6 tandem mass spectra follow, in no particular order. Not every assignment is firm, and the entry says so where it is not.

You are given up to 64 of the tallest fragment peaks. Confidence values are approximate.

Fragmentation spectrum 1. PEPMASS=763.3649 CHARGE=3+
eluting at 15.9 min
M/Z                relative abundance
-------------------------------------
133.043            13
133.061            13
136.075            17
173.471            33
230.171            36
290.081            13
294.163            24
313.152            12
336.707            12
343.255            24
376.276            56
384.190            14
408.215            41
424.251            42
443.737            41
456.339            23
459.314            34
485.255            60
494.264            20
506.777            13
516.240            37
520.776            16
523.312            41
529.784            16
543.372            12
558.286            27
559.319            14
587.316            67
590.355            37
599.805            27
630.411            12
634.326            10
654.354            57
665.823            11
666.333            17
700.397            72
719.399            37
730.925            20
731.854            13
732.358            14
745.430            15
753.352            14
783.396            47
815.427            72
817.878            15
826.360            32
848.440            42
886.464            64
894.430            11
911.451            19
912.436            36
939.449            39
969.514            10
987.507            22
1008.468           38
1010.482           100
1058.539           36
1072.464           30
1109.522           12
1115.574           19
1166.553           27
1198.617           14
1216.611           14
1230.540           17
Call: (tmt)-GHYLN(deam)ATAGTC(cam)EEMM(ox)K(tmt) [98%]
Formula: C90[13C]8H156N22[15N]2O32S3; Calculated monoisotopic mass: 2287.0689 Da; Share of listed intensity explained: 72%; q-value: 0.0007; Observed mass: 2287.073 Da
Ions assigned:
mz,ion
700.40,b4
815.43,b5
587.32,b3
886.46,b6
485.26,b7-H2O++
654.35,y3
376.28,y1
783.40,y4
848.44,y5-CH4SO
424.25,b2
408.22,b5++
523.31,y2
443.74,b6++
1008.47,y6-CH4SO
590.36,y3-CH4SO
719.40,y4-CH4SO
230.17,whole tag
912.44,y5
1058.54,b8
459.31,y2-CH4SO
1072.46,y6
599.81,b10-H2O++
558.29,b9++
294.16,b3++
987.51,b7
494.26,b7++
1115.57,b9
136.08,immonium Y
1230.54,y8
520.78,b8-H2O++
529.78,b8++
817.88,b13++
1198.62,b10-H2O
753.35,b12++
559.32,a3
1216.61,b10
290.08,int C(cam)E
133.04,immonium C(cam)
1109.52,y7-CH4SO
894.43,y5-H2O
969.51,b7-H2O

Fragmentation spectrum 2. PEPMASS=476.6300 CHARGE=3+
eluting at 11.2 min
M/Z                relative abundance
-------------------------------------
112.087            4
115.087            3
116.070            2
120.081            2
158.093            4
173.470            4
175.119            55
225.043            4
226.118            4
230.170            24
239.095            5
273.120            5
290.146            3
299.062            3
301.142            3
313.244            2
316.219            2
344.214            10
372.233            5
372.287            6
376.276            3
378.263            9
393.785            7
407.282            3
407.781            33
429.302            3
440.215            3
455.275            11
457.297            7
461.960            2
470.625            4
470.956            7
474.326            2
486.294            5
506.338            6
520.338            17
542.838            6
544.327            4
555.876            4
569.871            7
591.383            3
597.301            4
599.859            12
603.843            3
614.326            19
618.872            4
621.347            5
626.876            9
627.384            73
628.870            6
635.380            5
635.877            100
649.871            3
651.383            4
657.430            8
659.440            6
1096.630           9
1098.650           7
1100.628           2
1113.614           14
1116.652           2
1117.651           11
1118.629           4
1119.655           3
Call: (tmt)-NIK(tmt)PQVDR [99%]
Formula: C57[13C]8H112N16[15N]2O17; Calculated monoisotopic mass: 1426.8662 Da; Share of listed intensity explained: 50%; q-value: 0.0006; Observed mass: 1426.868 Da
Ions assigned:
mz,ion
627.38,b7++
175.12,y1
407.78,b3++
230.17,whole tag
614.33,y5
520.34,b5++
344.21,b1
569.87,b6++
470.96,parent-NH3+++
457.30,b2
542.84,y7++
486.29,y6++
273.12,y2-NH3
470.63,parent-H2O+++
226.12,int PQ
158.09,y1-NH3
112.09,immonium R-NH3
618.87,b7-NH3++
597.30,y5-NH3
429.30,a2
290.15,y2
440.22,int PQVD
316.22,a1

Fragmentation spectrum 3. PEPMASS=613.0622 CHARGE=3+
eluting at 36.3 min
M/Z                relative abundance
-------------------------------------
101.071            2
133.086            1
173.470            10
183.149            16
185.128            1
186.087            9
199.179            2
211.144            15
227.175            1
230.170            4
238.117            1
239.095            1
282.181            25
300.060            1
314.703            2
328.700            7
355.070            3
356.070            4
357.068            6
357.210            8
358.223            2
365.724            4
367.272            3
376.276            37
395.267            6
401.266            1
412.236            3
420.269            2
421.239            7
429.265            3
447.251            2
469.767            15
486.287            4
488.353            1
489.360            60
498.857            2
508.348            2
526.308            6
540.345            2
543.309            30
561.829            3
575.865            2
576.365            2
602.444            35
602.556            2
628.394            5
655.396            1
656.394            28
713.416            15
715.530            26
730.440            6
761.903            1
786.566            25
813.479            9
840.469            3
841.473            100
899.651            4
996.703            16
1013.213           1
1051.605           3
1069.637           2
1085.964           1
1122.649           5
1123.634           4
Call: (tmt)-GAAGGIGQPLALLLK(tmt) [99%]
Formula: C79[13C]8H151N19[15N]2O21; Calculated monoisotopic mass: 1836.1602 Da; Share of listed intensity explained: 80%; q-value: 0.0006; Observed mass: 1836.165 Da
Ions assigned:
mz,ion
841.47,b8
489.36,y2
376.28,y1
602.44,y3
543.31,b5
656.39,b6
715.53,y4
786.57,y5
282.18,int PLA
996.70,y7
183.15,int PL-CO
713.42,b7
211.14,int PL
186.09,int GQ
813.48,a8
395.27,int PLAL
628.39,a6
1122.65,b11
899.65,y6
486.29,b4
230.17,whole tag
1051.61,b10
429.27,b3
508.35,int PLALL
498.86,y7++
101.07,immonium Q
199.18,int LL-CO
185.13,int LA
227.18,int LL

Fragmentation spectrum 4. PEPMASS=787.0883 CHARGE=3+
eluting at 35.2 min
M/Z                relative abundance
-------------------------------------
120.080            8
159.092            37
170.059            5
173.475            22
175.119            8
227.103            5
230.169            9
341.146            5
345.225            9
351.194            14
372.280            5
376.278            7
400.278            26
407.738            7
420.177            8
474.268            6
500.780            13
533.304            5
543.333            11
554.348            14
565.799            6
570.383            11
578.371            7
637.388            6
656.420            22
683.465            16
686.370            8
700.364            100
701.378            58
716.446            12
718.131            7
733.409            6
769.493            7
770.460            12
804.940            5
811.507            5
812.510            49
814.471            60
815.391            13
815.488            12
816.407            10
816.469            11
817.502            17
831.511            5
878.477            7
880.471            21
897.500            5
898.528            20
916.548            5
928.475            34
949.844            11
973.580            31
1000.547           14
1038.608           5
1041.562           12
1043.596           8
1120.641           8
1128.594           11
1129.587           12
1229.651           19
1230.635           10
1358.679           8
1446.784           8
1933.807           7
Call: (tmt)-GIPGM(ox)LWETSLLDPEEGIR as its M+1 isotope [85%]; something unlisted [15%]
Formula: C102[13C]4H169N24[15N]O33S; Calculated monoisotopic mass: 2357.2140 Da; Share of listed intensity explained: 51%; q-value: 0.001; Observed mass: 2358.243 Da (M+1 peak)
Ions assigned:
mz,ion
700.36,y6
814.47,b6
701.38,b5
159.09,immonium W
928.48,y8
400.28,b2
1229.65,y11
554.35,b4
1000.55,b7
815.39,y7
1041.56,y9
1129.59,b8
1128.59,y10
1230.64,b9
345.23,y3
230.17,whole tag
175.12,y1
1358.68,y12
637.39,b5-CH4SO
474.27,y4
227.10,int PE
372.28,a2

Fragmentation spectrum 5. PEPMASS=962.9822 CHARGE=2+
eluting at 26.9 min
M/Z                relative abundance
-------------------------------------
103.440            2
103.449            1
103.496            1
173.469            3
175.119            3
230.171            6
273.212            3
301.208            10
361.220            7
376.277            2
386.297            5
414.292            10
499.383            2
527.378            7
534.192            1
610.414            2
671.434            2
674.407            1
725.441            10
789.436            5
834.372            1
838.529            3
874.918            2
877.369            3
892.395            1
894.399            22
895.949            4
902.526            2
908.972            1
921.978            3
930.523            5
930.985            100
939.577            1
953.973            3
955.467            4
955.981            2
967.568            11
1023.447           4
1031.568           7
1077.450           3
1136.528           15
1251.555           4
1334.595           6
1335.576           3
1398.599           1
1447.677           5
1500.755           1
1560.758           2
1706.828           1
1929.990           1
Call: (tmt)-AILM(ox)DLEPGTM(diox)DSVR [85%]; something unlisted [15%]
Formula: C77[13C]4H138N19[15N]O29S2; Calculated monoisotopic mass: 1923.9485 Da; Share of listed intensity explained: 85%; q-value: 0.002; Observed mass: 1923.950 Da
Ions assigned:
mz,ion
930.99,parent-CH4SO++
894.40,y8
1136.53,y10
967.57,b7-CH4SO
414.29,b2
725.44,b5-CH4SO
301.21,b1
361.22,y3
1031.57,b7
527.38,b3
230.17,whole tag
1334.60,y12-CH4SO
1447.68,y13-CH4SO
386.30,a2
789.44,b5
1251.56,y11
1023.45,y9
273.21,a1
877.37,y8-NH3
175.12,y1
838.53,b6-CH4SO
953.97,parent-H2O++
499.38,a3
610.41,b4-CH4SO
1560.76,y14-CH4SO
902.53,b6
534.19,int PGTM(diox)D
1500.76,b12-CH4SO
1398.60,y12
674.41,b4

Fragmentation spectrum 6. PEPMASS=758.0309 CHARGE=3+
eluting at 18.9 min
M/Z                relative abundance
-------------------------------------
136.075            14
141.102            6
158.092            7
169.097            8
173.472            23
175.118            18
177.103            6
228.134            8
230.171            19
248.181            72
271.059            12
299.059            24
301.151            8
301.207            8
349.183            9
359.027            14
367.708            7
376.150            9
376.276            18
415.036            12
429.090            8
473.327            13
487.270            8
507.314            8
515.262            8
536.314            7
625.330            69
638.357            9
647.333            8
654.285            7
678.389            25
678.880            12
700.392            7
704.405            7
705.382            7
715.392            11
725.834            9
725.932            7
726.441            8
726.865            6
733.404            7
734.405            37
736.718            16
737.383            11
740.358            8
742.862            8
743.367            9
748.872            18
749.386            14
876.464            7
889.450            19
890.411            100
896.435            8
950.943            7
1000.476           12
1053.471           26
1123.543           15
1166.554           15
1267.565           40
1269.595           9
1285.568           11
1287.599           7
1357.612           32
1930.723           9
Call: (tmt)-GHYLN(deam)ATAGTC(cam)EEMMK(tmt) [65%]; something unlisted [35%]
Observed mass: 2271.071 Da
Ions assigned:
mz,ion
1267.57,y9-H2O
376.28,y1
749.39,y4-H2O
136.08,immonium Y
1285.57,y9
638.36,y3
896.44,y5
507.31,y2
700.39,b4

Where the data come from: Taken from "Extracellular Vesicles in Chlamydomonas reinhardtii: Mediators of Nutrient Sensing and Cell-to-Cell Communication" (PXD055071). The sample derives from Chlamydomonas reinhardtii. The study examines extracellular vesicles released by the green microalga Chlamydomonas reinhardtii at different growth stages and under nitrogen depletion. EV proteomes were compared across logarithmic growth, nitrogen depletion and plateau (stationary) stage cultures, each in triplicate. Proteolysis was carried out with trypsin. How were the spectra acquired? On Orbitrap Fusion, using HCD.